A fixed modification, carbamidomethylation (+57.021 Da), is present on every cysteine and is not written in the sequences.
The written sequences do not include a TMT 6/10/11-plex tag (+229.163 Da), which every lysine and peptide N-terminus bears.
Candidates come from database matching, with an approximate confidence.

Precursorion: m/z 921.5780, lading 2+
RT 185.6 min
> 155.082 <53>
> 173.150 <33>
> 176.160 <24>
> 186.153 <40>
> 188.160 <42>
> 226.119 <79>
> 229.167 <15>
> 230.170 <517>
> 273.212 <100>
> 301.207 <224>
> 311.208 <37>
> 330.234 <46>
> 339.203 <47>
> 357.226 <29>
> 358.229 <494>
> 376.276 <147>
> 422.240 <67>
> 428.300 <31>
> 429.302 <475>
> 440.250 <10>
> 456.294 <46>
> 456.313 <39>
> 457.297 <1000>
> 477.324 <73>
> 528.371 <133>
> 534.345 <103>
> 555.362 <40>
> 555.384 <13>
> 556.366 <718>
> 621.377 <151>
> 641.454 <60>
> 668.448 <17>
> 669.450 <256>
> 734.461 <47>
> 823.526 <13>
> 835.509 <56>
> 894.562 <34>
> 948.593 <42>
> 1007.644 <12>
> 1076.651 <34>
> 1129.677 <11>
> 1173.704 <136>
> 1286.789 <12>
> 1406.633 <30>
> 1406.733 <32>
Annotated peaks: 376.276 y1 +K | 477.324 y2 +T | 534.345 y3 +G | 621.377 y4 +S | 734.461 y5 +L | 835.509 y6 +T | 948.593 y7 +L | 1076.651 y9 +GA | 1173.704 y10 +P | 1286.789 y11 +L | 301.207 b1 +A | 358.229 b2 +G | 457.297 b3 +V | 556.366 b4 +V | 669.450 b5 +L | 823.526 b7 +PG | 894.562 b8 +A | 1007.644 b9 +L | 273.212 a1 | 330.234 a2 | 429.302 a3 | 528.371 a4 | 641.454 a5 | 155.082 internal-PG | 226.119 internal-PGA | 339.203 internal-LPGA | 440.250 internal-PGALT | 230.170 cleaved tag
Best hit: AGVVLPGALTLSGTK
Confidence in the match: 99%
Mods: only the fixed ones | Calculated monoisotopic mass: 1841.1392 Da | Mass error: +1.2 ppm | Intensity explained: 90% | Bond coverage: 14 of 14 | Measured neutral mass: 1841.141 Da | Order not shown by the fragments: none

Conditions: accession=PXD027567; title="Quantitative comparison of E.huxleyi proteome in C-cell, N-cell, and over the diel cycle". The sample originates from Emiliania huxleyi. Protein digestion was performed with trypsin. Mass spectrometer: Q Exactive HF. Fragmentation method: HCD.